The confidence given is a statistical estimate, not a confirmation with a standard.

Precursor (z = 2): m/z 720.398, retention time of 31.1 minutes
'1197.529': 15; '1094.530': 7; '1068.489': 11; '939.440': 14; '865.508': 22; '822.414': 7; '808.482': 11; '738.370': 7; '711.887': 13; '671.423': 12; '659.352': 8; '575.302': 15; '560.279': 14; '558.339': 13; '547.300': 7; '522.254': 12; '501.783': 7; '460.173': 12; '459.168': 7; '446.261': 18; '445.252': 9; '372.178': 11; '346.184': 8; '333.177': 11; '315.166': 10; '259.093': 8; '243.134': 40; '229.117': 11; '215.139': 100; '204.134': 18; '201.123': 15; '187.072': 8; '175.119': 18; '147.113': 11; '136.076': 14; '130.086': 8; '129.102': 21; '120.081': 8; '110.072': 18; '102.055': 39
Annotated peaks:
Imm-H	110.072
y1	175.119
y3	346.184
y4	445.252
y9 2+	501.783
a5	547.300
y5	558.339
b5	575.302
y6	671.423
precursor-NH3 2+	711.887
y7	808.482
y8	865.508
Peptide: (pyro)-QLVNHGHILVNGR (confidence 99%)
Mods: cyclisation to pyroglutamate on the N-terminus
Formula: C63H102N22O17
Theoretical neutral mass: 1438.7793 Da
Species: Arabidopsis thaliana
Measured neutral mass: 1438.781 Da

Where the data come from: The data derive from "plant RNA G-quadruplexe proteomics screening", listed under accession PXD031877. Species: Arabidopsis thaliana. The sample: material: 7-day-old seedling lysate. Cleaved with trypsin. These spectra were measured on Q Exactive HF-X.